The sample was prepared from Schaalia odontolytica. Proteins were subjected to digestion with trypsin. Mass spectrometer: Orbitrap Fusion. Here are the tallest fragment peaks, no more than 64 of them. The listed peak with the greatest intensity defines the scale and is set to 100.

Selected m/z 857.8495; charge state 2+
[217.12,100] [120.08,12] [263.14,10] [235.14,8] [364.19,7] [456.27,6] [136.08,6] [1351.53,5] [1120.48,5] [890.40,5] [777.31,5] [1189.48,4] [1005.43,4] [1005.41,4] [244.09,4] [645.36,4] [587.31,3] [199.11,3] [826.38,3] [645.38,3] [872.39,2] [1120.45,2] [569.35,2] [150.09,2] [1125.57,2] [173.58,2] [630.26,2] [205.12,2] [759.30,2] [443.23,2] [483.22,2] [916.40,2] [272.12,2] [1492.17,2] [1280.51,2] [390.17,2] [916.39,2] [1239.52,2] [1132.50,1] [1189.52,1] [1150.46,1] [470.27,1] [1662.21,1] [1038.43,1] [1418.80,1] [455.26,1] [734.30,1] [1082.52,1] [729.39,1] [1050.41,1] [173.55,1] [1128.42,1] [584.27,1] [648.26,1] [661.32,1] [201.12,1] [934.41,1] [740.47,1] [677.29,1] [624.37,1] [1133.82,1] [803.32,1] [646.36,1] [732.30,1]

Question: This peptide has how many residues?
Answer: It has 16 residues.

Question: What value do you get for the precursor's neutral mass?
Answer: It is 1713.684 Da, since (m/z − 1.00728) × 2 gives that value.

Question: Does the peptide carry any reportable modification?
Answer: The answer is yes: oxidation on M7 and carbamidomethylation on C12.

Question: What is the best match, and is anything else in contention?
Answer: AAEGTAM(+15.99)ELDDC(+57.02)AFPT
How sure: high, 99%

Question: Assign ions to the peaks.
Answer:
ion	m/z
y_2	217.12
y_3	364.19
b_3	272.12
b_7	648.26
b_8	777.31
b_9	890.40
b_10	1005.41
b_11	1120.45
b_13	1351.53
y_2-H2O	199.11
b_6-H2O	483.22
b_7-CH4SO	584.27
b_7-H2O	630.26
b_8-H2O	759.30
b_9-H2O	872.39
int. M(+15.99)EL	390.17
immonium F	120.08

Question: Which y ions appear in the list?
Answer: y2 and y3.

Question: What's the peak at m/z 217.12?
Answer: It is y_2 at m/z 217.12: the last 2 residues (PT), charge 1+.

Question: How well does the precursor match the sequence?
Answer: We calculate m/z 857.8504, so the error is -1.0 ppm.

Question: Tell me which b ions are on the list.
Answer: b3, b7, b8, b9, b10, b11 and b13.